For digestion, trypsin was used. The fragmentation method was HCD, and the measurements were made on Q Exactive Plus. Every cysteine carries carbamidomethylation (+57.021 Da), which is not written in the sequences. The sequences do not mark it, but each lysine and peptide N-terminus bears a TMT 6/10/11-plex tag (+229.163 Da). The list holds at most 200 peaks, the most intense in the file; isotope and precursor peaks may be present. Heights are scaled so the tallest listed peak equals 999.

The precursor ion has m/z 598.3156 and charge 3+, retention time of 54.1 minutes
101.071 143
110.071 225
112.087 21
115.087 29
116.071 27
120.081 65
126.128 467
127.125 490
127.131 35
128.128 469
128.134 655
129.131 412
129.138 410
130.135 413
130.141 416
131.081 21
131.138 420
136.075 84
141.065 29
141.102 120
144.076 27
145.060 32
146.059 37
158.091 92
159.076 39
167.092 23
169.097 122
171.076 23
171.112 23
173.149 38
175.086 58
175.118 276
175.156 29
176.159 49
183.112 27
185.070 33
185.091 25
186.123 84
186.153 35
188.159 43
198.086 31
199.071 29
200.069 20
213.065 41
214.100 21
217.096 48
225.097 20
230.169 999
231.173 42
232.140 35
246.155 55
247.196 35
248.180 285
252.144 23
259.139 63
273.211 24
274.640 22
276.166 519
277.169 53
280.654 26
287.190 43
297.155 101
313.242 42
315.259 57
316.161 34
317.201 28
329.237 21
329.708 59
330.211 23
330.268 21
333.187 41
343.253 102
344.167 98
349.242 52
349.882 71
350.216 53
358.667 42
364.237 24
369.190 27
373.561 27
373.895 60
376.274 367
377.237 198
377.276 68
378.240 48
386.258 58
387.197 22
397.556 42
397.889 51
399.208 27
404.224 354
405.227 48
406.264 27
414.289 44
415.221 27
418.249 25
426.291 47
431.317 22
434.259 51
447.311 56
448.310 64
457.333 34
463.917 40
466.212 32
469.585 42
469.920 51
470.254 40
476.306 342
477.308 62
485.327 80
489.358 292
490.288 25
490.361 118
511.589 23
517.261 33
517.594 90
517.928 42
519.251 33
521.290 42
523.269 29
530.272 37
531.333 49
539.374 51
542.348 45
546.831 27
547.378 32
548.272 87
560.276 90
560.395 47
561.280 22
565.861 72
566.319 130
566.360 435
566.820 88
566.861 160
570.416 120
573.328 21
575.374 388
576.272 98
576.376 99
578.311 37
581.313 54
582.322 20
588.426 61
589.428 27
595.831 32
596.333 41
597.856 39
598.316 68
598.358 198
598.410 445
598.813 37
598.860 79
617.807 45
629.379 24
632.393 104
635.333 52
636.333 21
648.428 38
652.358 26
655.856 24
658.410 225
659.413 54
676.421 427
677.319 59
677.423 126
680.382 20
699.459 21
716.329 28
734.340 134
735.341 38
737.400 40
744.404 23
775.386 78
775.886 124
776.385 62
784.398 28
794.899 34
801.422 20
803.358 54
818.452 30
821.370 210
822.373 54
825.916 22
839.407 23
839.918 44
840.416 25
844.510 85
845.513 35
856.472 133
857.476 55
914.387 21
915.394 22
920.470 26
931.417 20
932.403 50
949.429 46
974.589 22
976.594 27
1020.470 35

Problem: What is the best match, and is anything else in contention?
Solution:
* FVVTPAQSGTGDAGTR - secure

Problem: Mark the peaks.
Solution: immonium Q = 101.071, immonium R-NH3 = 112.087, immonium F = 120.081, tag reporter = 126.128, tag reporter = 127.125, tag reporter = 127.131, tag reporter = 128.128, tag reporter = 128.134, tag reporter = 129.131, tag reporter = 129.138, tag reporter = 130.135, tag reporter = 130.141, tag reporter = 131.138, y1-NH3 = 158.091, y1 = 175.118, tag ion = 230.169, tag ion+i = 231.173, y2-NH3 = 259.139, y2 = 276.166, y2+i = 277.169, int PAQ = 297.155, y3-NH3 = 316.161, y3 = 333.187, a1 = 349.242, y8-H2O^2 = 358.667, b1 = 377.237, b1+i = 378.240, y4-NH3 = 387.197, y4 = 404.224, y4+i = 405.227, a2 = 448.310, y10-H2O^2 = 466.212, b2 = 476.306, b2+i = 477.308, y5 = 519.251, a3 = 547.378, b3 = 575.374, y6 = 576.272, b3+i = 576.376, p^3 = 598.316, a4 = 648.428, b4-H2O = 658.410, b4-H2O+i = 659.413, b4 = 676.421, y7 = 677.319, b4+i = 677.423, y8-H2O = 716.329, y8 = 734.340, y8+i = 735.341, y9-H2O = 803.358, y9 = 821.370, y9+i = 822.373, b6 = 844.510, b6+i = 845.513, y10-H2O = 931.417, y10-NH3 = 932.403, y10 = 949.429, y11 = 1020.470

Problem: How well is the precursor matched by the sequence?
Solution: The m/z should be 598.3179 in theory, so the error is -3.8 ppm.